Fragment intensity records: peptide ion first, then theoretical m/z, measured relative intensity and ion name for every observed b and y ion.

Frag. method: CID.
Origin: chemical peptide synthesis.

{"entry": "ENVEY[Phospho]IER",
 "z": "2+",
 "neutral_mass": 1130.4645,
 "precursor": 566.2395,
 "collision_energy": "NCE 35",
 "mz_values": [957.360, 888.386, 828.318, 789.318, 660.275, 501.718, 472.204, 444.697, 417.246, 395.163, 343.161, 304.162, 244.093, 175.119],
 "intensity_values": [30, 190, 20, 1000, 700, 20, 40, 380, 370, 80, 40, 190, 70, 70],
 "ion": ["b7", "y6", "b6", "y5", "y4", "y7^2", "b4", "y6^2", "y3", "y5^2", "b3", "y2", "b2", "y1"]}

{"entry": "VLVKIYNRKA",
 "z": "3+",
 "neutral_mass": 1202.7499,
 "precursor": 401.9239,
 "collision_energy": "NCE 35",
 "mz_values": [764.441, 553.407, 552.848, 496.306, 488.294, 446.772, 440.323, 382.724, 213.160],
 "intensity_values": [30, 200, 200, 1000, 10, 100, 10, 20, 60],
 "ion": ["y6", "b5", "y9^2", "y8^2", "y4", "y7^2", "b4", "y6^2", "b2"]}

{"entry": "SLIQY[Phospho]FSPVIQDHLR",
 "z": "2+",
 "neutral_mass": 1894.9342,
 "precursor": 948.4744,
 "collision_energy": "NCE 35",
 "mz_values": [1721.830, 1608.746, 1582.741, 1471.687, 1454.683, 1356.660, 1228.601, 1211.653, 1115.517, 1064.585, 977.553, 919.396, 880.500, 861.419, 848.416, 832.364, 804.877, 791.874, 781.432, 727.845, 685.296, 668.347, 606.330, 540.289, 532.796, 442.266, 440.754, 425.262, 314.207, 288.203],
 "intensity_values": [130, 50, 30, 40, 190, 30, 150, 550, 190, 600, 1000, 240, 50, 70, 280, 220, 150, 130, 420, 140, 160, 480, 30, 140, 60, 30, 10, 230, 10, 20],
 "ion": ["b14", "b13", "y12", "b12", "y11", "b11", "b10", "y10", "b9", "y9", "y8", "b7", "y7", "b14^2", "y13^2", "b6", "b13^2", "y12^2", "y6", "y11^2", "b5", "y5", "y10^2", "y4", "y9^2", "b4", "y7^2", "y3", "b3", "y2"]}

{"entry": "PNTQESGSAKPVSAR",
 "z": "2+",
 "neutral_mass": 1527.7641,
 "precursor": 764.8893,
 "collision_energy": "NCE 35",
 "mz_values": [1354.660, 1317.676, 1283.623, 1216.628, 1196.591, 1088.569, 1000.469, 959.527, 872.374, 815.473, 801.337, 728.441, 716.363, 714.305, 677.833, 659.341, 657.404, 608.818, 570.252, 544.788, 529.309, 480.267, 441.209, 432.257, 333.188, 313.151],
 "intensity_values": [40, 70, 10, 70, 60, 270, 270, 490, 350, 110, 30, 140, 170, 20, 10, 330, 240, 30, 110, 20, 1000, 20, 50, 20, 60, 50],
 "ion": ["b14", "y13", "b13", "y12", "b12", "y11", "b10", "y10", "b9", "y8", "b8", "y7", "y14^2", "b7", "b14^2", "y13^2", "y6", "y12^2", "b5", "y11^2", "y5", "y10^2", "b4", "y4", "y3", "b3"]}

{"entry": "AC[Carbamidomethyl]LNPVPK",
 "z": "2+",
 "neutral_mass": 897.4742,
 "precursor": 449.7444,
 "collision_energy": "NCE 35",
 "mz_values": [752.376, 667.414, 655.323, 554.330, 459.202, 440.287, 414.226, 345.159, 244.166, 232.075, 147.113],
 "intensity_values": [30, 1000, 290, 340, 50, 410, 190, 120, 350, 390, 20],
 "ion": ["b7", "y6", "b6", "y5", "b4", "y4", "y7^2", "b3", "y2", "b2", "y1"]}

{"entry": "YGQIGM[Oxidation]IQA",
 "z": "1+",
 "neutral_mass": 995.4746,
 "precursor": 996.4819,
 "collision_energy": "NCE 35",
 "mz_values": [907.434, 833.419, 779.376, 776.397, 666.292, 648.339, 535.254, 519.256, 478.233, 462.235, 349.151, 331.198],
 "intensity_values": [1000, 50, 850, 110, 230, 260, 120, 20, 40, 20, 20, 20],
 "ion": ["b8", "y8", "b7", "y7", "b6", "y6", "y5", "b5", "y4", "b4", "b3", "y3"]}

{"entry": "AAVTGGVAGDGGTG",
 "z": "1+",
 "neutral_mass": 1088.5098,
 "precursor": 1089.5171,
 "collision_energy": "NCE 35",
 "mz_values": [1018.480, 1014.485, 947.443, 913.437, 856.416, 848.374, 799.394, 747.327, 690.305, 684.367, 633.284, 627.346, 556.309, 534.215, 457.241],
 "intensity_values": [20, 1000, 370, 160, 250, 790, 880, 420, 40, 170, 130, 520, 250, 370, 80],
 "ion": ["y13", "b13", "y12", "b12", "b11", "y11", "b10", "y10", "y9", "b9", "y8", "b8", "b7", "y7", "b6"]}

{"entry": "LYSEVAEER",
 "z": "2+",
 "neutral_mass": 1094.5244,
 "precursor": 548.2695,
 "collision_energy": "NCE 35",
 "mz_values": [982.448, 921.420, 819.384, 792.377, 732.352, 663.335, 603.310, 592.298, 504.241, 493.229, 491.727, 433.204, 410.196, 366.680, 364.187, 304.162, 277.155, 175.119],
 "intensity_values": [30, 30, 1000, 30, 100, 70, 160, 120, 320, 60, 130, 120, 20, 10, 50, 60, 240, 20],
 "ion": ["y8", "b8", "y7", "b7", "y6", "b6", "y5", "b5", "y4", "b4", "y8^2", "y3", "y7^2", "y6^2", "b3", "y2", "b2", "y1"]}

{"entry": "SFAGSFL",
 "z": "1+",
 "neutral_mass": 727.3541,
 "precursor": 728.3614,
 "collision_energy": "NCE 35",
 "mz_values": [641.329, 597.267, 494.261, 450.198, 423.224, 366.202, 363.166, 306.145, 279.170, 235.108],
 "intensity_values": [46, 1000, 677, 338, 108, 31, 138, 31, 77, 46],
 "ion": ["y6", "b6", "y5", "b5", "y4", "y3", "b4", "b3", "y2", "b2"]}

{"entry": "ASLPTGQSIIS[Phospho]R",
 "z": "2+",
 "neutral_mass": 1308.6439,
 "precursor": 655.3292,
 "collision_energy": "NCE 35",
 "mz_values": [1038.498, 968.541, 941.445, 855.457, 840.398, 742.373, 619.811, 576.295, 568.285, 527.282, 519.753, 471.226, 470.261, 455.201, 342.117, 272.160],
 "intensity_values": [200, 30, 50, 30, 70, 30, 60, 170, 30, 180, 1000, 710, 30, 120, 30, 10],
 "ion": ["y9", "b10", "y8", "b9", "y7", "b8", "y11^2", "y10^2", "y4", "b6", "y9^2", "y8^2", "b5", "y3", "y2", "b3"]}